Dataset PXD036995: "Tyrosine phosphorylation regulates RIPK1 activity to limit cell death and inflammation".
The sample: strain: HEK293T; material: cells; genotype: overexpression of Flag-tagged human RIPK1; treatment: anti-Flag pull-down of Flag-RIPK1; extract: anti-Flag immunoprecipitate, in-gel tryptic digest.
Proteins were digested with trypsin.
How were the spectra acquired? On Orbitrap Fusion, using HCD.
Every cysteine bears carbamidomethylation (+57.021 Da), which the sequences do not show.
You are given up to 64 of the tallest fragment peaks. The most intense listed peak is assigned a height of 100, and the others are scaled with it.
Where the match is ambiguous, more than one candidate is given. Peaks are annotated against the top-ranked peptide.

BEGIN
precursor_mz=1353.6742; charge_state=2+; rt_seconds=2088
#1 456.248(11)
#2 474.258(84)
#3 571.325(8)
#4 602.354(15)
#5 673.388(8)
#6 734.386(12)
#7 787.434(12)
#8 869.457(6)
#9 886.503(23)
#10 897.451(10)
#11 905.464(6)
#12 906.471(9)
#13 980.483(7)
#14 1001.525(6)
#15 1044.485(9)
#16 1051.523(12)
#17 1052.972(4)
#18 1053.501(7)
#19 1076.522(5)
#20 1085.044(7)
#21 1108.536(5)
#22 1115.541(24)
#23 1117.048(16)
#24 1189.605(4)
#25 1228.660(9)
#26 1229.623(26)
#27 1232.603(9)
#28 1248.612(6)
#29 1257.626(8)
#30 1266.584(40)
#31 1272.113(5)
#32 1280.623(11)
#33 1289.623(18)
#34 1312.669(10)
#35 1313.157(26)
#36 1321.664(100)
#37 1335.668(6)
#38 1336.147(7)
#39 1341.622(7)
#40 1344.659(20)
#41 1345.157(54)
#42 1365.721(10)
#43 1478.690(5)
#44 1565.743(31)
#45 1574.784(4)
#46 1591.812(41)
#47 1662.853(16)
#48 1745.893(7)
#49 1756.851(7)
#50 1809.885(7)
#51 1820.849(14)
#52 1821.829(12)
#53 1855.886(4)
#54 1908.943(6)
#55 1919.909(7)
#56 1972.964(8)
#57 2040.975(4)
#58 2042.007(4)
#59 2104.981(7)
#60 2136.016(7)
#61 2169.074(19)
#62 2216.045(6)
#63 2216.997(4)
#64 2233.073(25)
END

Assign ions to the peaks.
474.258,y4
602.354,y5 +K
673.388,y6 +A
787.434,y7 +N
886.503,y8 +V
1001.525,y9 +D
1228.660,y11 +LN
1365.721,y12 +H
1591.812,y14 +PE
1662.853,y15 +A
1809.885,y16 +M[Oxidation]
1972.964,y17 +Y
2136.016,y18 +Y
1232.603,y22(2+)
1289.623,y23(2+) +N
571.325,b6
734.386,b7 +Y
897.451,b8 +Y
1044.485,b9 +M[Oxidation]
1341.622,b12 +APE
1478.690,b13 +H
1820.849,b16 +LND
1919.909,b17 +V
2104.981,b19 +NA
2233.073,b20 +K
1117.048,b20(2+)
1280.623,b23(2+) +PTE
456.248,y4-H2O
1574.784,y14-NH3
1745.893,y16-CH4SO
1908.943,y17-CH4SO
1257.626,y23-CH4SO(2+)
980.483,b9-CH4SO
1051.523,b10-CH4SO
2040.975,b19-CH4SO
2169.074,b20-CH4SO
2216.045,b20-NH3
1108.536,b20-NH3(2+)
1272.113,b23-NH3(2+)
869.457,a8
1321.664,precursor-CH4SO(2+)
1344.659,precursor-H2O(2+)
1345.157,precursor-NH3(2+)

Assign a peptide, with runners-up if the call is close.
KNGGTLYYM[Oxidation]APEHLNDVNAKPTEK
Chance of being right: 0.99

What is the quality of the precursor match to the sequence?
Expected m/z 1353.6632; deviation +8.1 ppm.

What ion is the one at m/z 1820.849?
The peak at m/z 1820.849 is assigned to b16, which represents the first 16 residues (KNGGTLYYMAPEHLND), charge 1+.